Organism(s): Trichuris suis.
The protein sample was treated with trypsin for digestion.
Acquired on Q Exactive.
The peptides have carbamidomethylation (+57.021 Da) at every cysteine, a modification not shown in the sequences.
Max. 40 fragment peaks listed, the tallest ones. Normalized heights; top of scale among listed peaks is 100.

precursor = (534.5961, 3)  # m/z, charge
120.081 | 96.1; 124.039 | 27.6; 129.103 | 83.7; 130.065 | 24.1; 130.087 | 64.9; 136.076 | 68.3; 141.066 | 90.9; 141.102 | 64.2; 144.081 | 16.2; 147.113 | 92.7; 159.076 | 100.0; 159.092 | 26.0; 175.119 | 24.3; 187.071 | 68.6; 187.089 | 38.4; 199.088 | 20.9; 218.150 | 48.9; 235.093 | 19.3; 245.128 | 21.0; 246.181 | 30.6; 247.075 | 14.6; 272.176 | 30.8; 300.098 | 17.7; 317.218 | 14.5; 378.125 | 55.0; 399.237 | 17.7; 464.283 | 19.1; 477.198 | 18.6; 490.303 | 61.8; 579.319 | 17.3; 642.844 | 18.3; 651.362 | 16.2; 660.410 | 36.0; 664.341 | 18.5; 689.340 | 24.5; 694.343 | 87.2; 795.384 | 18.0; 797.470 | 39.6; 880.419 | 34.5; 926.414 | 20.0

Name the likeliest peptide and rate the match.
GEMMDLQHGLPFVK
Certainty: 99%
Alternative assignments: none

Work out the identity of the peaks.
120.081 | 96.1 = immonium F; 124.039 | 27.6 = none; 129.103 | 83.7 = y1-H2O; 130.065 | 24.1 = none; 130.087 | 64.9 = y1-NH3; 136.076 | 68.3 = none; 141.066 | 90.9 = none; 141.102 | 64.2 = none; 144.081 | 16.2 = none; 147.113 | 92.7 = y1; 159.076 | 100.0 = a2; 159.092 | 26.0 = none; 175.119 | 24.3 = none; 187.071 | 68.6 = b2; 187.089 | 38.4 = none; 199.088 | 20.9 = none; 218.150 | 48.9 = none; 235.093 | 19.3 = none; 245.128 | 21.0 = internal PF; 246.181 | 30.6 = y2; 247.075 | 14.6 = internal MD; 272.176 | 30.8 = none; 300.098 | 17.7 = b3-H2O; 317.218 | 14.5 = none; 378.125 | 55.0 = none; 399.237 | 17.7 = y7(2+); 464.283 | 19.1 = none; 477.198 | 18.6 = none; 490.303 | 61.8 = y4; 579.319 | 17.3 = none; 642.844 | 18.3 = y11(2+); 651.362 | 16.2 = none; 660.410 | 36.0 = y6; 664.341 | 18.5 = none; 689.340 | 24.5 = none; 694.343 | 87.2 = none; 795.384 | 18.0 = none; 797.470 | 39.6 = y7; 880.419 | 34.5 = none; 926.414 | 20.0 = none

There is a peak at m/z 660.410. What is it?
m/z 660.410, ion y6, the last 6 residues (GLPFVK), charge 1+.

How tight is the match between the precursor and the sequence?
The calculated m/z equals 534.5987; accordingly, the error equals -4.8 ppm.